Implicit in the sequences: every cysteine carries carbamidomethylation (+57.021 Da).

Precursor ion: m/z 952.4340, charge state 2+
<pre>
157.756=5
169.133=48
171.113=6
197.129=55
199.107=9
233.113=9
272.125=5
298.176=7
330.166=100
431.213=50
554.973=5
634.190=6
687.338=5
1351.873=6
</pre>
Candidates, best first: {"GVDECSIENEAVAVTPVD": "60%"}
Fragment assignments:
| m/z | ion |
|---|---|
| 233.11 | y2+ |
| 330.17 | y3+ |
| 431.21 | y4+ |
| 272.13 | b3+ |
| 169.13 | internal PV-CO |
| 171.11 | internal AV |
| 197.13 | internal PV |
| 199.11 | internal TP |
| 298.18 | internal VTP |

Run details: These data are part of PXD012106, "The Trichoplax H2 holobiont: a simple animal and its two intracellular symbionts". Biological source: Trichoplax sp. H2. Experimental condition: material: whole animals. Digest: trypsin. Instrument used: Q Exactive. Fragmentation used: HCD.